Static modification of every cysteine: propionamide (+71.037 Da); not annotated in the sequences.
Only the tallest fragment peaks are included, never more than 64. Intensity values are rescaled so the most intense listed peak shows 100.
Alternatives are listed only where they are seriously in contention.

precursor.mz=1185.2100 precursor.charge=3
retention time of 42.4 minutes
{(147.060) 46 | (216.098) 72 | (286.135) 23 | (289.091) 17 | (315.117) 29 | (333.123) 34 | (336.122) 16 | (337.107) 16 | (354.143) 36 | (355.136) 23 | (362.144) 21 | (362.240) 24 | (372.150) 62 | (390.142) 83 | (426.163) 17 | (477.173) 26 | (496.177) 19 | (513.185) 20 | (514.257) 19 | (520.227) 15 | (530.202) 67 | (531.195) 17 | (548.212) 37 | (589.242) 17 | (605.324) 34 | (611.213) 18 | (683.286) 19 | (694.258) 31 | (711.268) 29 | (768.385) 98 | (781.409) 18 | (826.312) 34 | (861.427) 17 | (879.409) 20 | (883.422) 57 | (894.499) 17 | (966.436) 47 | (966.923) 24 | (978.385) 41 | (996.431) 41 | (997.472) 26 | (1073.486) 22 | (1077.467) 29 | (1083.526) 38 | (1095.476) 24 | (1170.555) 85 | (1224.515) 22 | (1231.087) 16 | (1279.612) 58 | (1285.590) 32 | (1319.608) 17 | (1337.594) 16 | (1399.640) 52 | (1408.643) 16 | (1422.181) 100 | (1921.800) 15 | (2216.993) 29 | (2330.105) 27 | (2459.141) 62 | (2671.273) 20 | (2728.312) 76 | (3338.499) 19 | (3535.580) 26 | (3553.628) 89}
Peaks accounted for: 216.098 = b2 | 333.123 = int(CSA) | 362.144 = a3 | 362.240 = y3 | 390.142 = b3 | 477.173 = b4 | 530.202 = b5-H2O | 531.195 = b5-NH3 | 548.212 = b5 | 605.324 = y5 | 694.258 = b6-NH3 | 711.268 = b6 | 768.385 = y6 | 826.312 = b7 | 879.409 = y15^2 | 883.422 = y7 | 966.436 = y16^2 | 978.385 = b9-H2O | 1073.486 = y18^2 | 1077.467 = b10-H2O | 1083.526 = y9 | 1095.476 = b10 | 1170.555 = y10 | 1224.515 = b11 | 1279.612 = y22^2 | 1285.590 = y11 | 1319.608 = b12-H2O | 1337.594 = b12 | 1399.640 = y12 | 1408.643 = b13 | 1422.181 = y25^2 | 2216.993 = y19 | 2330.105 = y20 | 2459.141 = y21 | 2671.273 = y23 | 2728.312 = y24 | 3338.499 = y29 | 3553.628 = prec
Top hit: TNCSAYDGLVELATICALCNDSSLDYNESKK
How sure: confident, 99%
Calculated monoisotopic mass: 3552.6059 Da | Bond coverage: 22 of 30 | Observed mass: 3552.608 Da | Order not fixed by the main ion series: T1-N2, T14-I15, A17-C19, S23-L24, N27-E28, S29-K31

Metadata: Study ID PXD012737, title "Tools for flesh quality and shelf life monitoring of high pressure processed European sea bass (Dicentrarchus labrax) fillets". Species: Dicentrarchus labrax. Sample details: run type: pooled QC. Enzyme: trypsin. Instrument used: TripleTOF 5600.